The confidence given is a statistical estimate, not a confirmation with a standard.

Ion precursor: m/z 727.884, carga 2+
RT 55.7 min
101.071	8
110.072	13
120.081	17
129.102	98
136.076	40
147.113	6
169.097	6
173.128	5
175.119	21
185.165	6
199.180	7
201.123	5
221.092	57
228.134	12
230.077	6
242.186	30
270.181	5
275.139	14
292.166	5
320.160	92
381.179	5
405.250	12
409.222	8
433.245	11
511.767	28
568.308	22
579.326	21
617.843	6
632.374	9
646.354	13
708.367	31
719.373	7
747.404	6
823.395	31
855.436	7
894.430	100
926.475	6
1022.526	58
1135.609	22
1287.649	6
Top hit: YGVLKADEGISFR (almost certain)
Modified residues: none; Elemental formula: C66H103N17O20; Intensity explained: 77%; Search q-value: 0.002; Protein match: Peroxiredoxin-1 (PRDX1, Q06830); Position in protein: 116-128; Species: Homo sapiens; Precursor neutral mass: 1453.753 Da; Cleavage: one end was not made by the enzyme; Order taken from the database: G9-I10, S11-F12
Assignments: 175.119 = y1; 409.222 = y3; 579.326 = y5; 708.367 = y6; 823.395 = y7; 894.430 = y8; 1022.526 = y9; 511.767 = y9^2; 1135.609 = y10; 568.308 = y10^2; 617.843 = y11^2; 646.354 = y12^2; 221.092 = b2; 320.160 = b3; 433.245 = b4; 632.374 = b6; 747.404 = b7; 292.166 = a3; 405.250 = a4; 719.373 = parent-NH3^2; 173.128 = internal-IS-CO; 201.123 = internal-IS; 242.186 = internal-LK; 270.181 = internal-GVL; 120.081 = imm F; 136.076 = imm Y

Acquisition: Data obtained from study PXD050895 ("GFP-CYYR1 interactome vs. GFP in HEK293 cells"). The sample material stems from Homo sapiens. The sample: strain: HEK293; material: cell lysate; extract: GFP-Trap affinity pull-down. Protease: trypsin. Fragmentation by HCD; spectra measured on Q Exactive HF-X.